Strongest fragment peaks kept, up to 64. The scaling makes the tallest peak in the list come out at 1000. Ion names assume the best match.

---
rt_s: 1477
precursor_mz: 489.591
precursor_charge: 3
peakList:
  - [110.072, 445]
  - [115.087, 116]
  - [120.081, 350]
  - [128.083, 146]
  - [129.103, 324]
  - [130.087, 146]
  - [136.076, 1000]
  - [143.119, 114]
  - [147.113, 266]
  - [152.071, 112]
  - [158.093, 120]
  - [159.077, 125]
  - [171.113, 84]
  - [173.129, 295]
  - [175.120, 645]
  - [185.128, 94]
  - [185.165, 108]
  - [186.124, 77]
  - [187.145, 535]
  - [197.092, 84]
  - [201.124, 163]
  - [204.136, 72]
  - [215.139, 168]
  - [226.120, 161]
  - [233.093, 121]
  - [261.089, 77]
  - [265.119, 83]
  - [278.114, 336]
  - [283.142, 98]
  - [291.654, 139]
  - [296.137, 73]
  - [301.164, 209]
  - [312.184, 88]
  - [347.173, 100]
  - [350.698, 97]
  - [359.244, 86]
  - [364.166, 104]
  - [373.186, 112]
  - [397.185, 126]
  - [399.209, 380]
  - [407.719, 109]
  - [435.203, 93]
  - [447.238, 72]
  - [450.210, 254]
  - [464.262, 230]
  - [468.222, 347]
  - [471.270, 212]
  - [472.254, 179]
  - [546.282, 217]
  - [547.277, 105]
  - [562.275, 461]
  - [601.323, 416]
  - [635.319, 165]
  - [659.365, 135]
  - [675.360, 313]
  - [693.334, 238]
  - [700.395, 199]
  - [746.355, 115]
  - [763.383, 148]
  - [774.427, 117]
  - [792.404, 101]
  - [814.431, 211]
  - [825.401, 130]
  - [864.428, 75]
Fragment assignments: none made
Peptide: no peptide assigned

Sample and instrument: Derived from Homo sapiens. For digestion, trypsin was used. Note that the data were acquired on Q Exactive with HCD fragmentation.